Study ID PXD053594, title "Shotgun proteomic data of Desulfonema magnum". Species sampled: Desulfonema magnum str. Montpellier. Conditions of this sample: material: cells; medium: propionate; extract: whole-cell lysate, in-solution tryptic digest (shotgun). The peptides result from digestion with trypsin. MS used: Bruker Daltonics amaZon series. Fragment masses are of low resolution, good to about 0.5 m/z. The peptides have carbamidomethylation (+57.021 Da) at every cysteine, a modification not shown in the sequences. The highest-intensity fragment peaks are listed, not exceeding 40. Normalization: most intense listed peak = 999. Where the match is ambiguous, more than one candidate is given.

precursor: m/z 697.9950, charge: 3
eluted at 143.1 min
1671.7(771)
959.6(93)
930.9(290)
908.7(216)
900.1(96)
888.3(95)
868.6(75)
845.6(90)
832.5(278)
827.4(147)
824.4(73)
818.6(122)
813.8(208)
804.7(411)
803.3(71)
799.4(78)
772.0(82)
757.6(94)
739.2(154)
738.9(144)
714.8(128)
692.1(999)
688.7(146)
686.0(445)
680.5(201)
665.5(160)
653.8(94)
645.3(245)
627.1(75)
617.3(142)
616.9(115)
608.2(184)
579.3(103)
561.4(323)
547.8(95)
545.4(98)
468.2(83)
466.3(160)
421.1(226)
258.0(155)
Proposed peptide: AWYPVWNSGSTYTLCMR
How sure: 90%
Modified residues: only the fixed ones
Molecular formula: C95H134N24O26S2
Monoisotopic mass: 2090.9343 Da
Backbone bonds with an ion: 8 of 16
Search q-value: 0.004
Measured neutral mass: 2090.963 Da
Stretches of unproven order: A1-W2, P4-V5, N7-Y12, C15-M16
Peak annotations: 258.0 [b2], 421.1 [b3], 466.3 [y3], 561.4 [y4-18], 579.3 [y4], 617.3 [b5], 645.3 [y11^2], 680.5 [y5], 692.1 [precursor-18^3], 757.6 [b13^2], 803.3 [b6], 804.7 [b14-18^2], 813.8 [b14^2], 827.4 [y14-18^2], 959.6 [b16^2], 1671.7 [y14]